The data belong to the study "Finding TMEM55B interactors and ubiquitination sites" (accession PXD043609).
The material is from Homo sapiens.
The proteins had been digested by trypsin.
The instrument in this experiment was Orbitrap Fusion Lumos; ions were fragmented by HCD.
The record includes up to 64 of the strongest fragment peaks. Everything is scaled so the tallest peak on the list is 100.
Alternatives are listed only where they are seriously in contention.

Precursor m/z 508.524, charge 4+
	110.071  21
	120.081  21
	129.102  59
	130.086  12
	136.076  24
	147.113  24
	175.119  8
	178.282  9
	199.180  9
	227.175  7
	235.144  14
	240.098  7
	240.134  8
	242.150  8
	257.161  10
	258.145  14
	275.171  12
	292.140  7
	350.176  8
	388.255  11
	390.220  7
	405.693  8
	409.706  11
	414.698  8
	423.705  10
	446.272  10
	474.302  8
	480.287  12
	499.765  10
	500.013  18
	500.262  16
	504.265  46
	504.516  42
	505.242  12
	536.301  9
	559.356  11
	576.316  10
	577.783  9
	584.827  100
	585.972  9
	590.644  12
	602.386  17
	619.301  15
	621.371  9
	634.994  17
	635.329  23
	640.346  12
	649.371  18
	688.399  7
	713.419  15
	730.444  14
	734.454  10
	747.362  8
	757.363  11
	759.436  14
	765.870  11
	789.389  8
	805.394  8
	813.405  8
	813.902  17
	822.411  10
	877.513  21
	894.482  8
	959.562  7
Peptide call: KFKDNTEPGHFQTLLQK (confident)
Formula: C92H143N25O27
Calculated mass: 2030.0585 Da
Matched intensity: 68%
Backbone bonds with an ion: 11 of 16
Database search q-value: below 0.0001
Source protein: TBC1 domain family member 2B (TBC1D2B, Q9UPU7)
Protein's organism: Homo sapiens
Identified fragments: 110.07 is Imm-H | 120.08 is Imm-F | 129.10 is y1-H2O | 130.09 is y1-NH3 | 147.11 is y1 | 199.18 is int(LL-CO) | 227.18 is int(LL) | 242.15 is int(LQ) | 257.16 is y2-H2O | 258.15 is y2-NH3 | 275.17 is y2 | 292.14 is int(PGH) | 388.26 is y3 | 390.22 is y10+++ | 423.71 is b7-NH3++ | 504.27 is p-NH3++++ | 504.52 is p-NH3++++ 13C | 505.24 is int(FKDN) | 536.30 is y9++ | 576.32 is y10-NH3++ | 577.78 is b10++ | 584.83 is y10++ | 585.97 is y15+++ | 602.39 is y5 | 634.99 is y16+++ | 635.33 is y16+++ 13C | 640.35 is y11-H2O++ | 713.42 is y6-NH3 | 730.44 is y6 | 757.36 is b13-NH3++ | 765.87 is b13++ | 805.39 is y14-H2O++ | 813.41 is b14-H2O++ | 813.90 is b14-NH3++ | 822.41 is b14++ | 877.51 is y7